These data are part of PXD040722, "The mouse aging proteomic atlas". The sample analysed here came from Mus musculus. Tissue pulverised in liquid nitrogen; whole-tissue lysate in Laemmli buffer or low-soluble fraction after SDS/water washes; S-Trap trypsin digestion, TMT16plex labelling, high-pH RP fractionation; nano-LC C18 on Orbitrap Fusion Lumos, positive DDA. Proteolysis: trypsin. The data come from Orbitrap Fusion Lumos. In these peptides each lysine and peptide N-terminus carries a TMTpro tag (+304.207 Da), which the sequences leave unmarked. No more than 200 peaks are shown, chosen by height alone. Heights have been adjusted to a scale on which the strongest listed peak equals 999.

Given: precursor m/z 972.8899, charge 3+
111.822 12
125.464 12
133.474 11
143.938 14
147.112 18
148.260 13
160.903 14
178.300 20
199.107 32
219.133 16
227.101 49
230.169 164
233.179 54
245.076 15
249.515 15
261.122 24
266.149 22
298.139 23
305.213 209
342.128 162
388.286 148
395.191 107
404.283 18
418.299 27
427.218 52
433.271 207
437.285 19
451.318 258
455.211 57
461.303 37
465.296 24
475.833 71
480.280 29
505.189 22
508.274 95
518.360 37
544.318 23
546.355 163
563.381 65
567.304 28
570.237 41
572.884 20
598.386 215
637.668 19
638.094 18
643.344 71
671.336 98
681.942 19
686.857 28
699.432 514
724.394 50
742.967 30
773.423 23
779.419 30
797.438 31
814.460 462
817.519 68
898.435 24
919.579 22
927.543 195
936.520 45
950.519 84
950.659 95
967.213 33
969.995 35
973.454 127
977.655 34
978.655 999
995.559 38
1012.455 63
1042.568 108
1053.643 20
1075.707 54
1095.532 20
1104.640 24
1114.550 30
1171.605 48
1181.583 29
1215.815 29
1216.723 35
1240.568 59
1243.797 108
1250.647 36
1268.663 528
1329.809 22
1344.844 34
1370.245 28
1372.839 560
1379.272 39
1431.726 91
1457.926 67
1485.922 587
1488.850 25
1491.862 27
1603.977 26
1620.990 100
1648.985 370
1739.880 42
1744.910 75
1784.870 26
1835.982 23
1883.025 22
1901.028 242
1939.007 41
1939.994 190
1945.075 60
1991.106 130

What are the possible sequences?
QLKPPAELYPEDIN(deam)TFK - firm

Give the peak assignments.
y1 451.318, y2 598.386, y3 699.432, y4 814.460, y5 927.543, y6 1042.568, y7 1171.605, y8 1268.663, y9 1431.726, y14 1939.007, y14^2 969.995, b1 433.271, b2 546.355, b3 978.655, b4 1075.707, b6 1243.797, b7 1372.839, b8 1485.922, b9 1648.985, b12^2 995.559, y4-NH3 797.438, y8-H2O 1250.647, a2 518.360, a3 950.659, a7 1344.844, a8 1457.926, a9 1620.990, precursor-NH3^3 967.213, int PE-CO 199.107, int PE 227.101, int ED 245.076, int YP 261.122, int PPA 266.149, int PAE 298.139, int PED 342.128, int PPAE 395.191, int PEDI 455.211, int YPED 505.189, int PPAEL 508.274, int PEDIN(deam) 570.237, int PPAELY 671.336, whole tag 305.213